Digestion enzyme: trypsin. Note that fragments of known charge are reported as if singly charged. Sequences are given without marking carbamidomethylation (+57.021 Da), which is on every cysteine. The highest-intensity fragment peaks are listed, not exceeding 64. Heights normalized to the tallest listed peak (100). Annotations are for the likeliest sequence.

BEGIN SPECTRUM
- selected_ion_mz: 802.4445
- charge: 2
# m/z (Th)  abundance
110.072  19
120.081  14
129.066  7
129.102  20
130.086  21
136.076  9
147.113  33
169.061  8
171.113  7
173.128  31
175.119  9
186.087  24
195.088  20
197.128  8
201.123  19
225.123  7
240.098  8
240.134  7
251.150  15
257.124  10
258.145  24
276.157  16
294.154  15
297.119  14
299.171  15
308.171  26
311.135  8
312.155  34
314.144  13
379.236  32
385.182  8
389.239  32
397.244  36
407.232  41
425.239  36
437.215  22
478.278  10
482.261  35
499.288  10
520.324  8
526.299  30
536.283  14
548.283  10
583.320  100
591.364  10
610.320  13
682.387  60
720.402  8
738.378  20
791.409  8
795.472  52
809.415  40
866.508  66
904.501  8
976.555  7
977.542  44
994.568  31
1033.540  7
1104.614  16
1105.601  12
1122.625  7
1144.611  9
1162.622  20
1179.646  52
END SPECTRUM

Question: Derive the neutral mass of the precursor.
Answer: It is 1602.874 Da, since (m/z − 1.00728) × 2 gives that value.

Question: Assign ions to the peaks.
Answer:
y1+	147.113
y2+	276.157
y3+	389.239
y4+	526.299
y5+	583.320
y6+	682.387
y7+	795.472
y8+	866.508
y9+	994.568
y10+	1122.625
y11+	1179.646
b2+	225.123
b3+	312.155
b4+	425.239
b5+	482.261
b6+	610.320
b7+	738.378
b8+	809.415
y1-H2O+	129.102
y1-NH3+	130.086
y2-H2O+	258.145
y9-H2O+	976.555
y9-NH3+	977.542
y10-H2O+	1104.614
y10-NH3+	1105.601
y11-NH3+	1162.622
b4-H2O+	407.232
b8-H2O+	791.409
a2+	197.128
a4+	397.244
internal LG	171.113
internal LS-CO	173.128
internal GQ	186.087
internal GH	195.088
internal LS	201.123
internal HL	251.150
internal QQ	257.124
internal VGH	294.154
internal LGQ	299.171
internal GHL	308.171
internal GQQ	314.144
internal GQQA	385.182
internal GHLE	437.215
imm. H	110.072

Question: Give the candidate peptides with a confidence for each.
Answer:
1. (-17.03)-QLSLGQQALVGHLEK - 99%